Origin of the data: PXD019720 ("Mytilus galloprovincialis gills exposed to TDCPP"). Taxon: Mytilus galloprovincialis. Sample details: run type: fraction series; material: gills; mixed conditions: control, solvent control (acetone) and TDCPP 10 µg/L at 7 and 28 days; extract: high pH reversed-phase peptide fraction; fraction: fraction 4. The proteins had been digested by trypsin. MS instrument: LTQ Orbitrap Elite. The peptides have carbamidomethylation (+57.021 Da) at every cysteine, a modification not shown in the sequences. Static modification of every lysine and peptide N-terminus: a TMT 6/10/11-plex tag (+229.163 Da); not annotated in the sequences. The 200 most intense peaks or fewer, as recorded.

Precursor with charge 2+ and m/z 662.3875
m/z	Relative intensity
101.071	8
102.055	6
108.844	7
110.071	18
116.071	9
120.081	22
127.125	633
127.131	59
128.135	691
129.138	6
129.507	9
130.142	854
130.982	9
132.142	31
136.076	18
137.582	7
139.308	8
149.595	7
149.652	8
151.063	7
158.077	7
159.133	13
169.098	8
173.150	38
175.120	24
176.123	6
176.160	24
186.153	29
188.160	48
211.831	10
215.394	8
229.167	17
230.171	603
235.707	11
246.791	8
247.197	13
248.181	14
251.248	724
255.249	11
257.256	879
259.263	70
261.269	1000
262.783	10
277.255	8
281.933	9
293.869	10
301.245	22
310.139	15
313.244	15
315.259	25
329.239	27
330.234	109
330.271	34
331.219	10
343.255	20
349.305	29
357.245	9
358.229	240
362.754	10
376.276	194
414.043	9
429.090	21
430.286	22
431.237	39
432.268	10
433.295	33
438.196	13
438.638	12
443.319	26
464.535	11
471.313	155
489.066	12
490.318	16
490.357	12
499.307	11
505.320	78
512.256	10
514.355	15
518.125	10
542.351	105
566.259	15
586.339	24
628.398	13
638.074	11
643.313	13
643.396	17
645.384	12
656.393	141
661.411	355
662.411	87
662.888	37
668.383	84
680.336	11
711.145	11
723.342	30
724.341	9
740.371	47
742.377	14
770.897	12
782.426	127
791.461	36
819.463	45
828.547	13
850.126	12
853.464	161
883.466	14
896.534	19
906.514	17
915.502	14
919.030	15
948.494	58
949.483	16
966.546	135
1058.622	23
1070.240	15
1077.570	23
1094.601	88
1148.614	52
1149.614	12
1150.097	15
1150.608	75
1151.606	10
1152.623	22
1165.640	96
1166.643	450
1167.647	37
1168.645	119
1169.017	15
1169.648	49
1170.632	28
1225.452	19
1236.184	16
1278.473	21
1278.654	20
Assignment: QLANYEK (prob. 99%)
Molecular formula: C54[13C]8H100N12[15N]2O17 | Theoretical neutral mass: 1322.7600 Da | Explained intensity: 45% | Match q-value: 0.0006 | Measured neutral mass: 1322.760 Da | Order taken from the database: none
Peak labels:
Q immonium 101.07
E immonium 102.06
tag reporter 127.13
tag reporter 127.13
tag reporter 128.14
tag reporter 129.14
tag reporter 130.14
Y immonium 136.08
intact tag 230.17
a1 330.23
b1 358.23
y1 376.28
a2 443.32
b2 471.31
y2 505.32
a3 514.36
b3 542.35
a4 628.40
b4 656.39
y3 668.38
y4 782.43
a5 791.46
b5 819.46
y5 853.46
b6 948.49
y6 966.55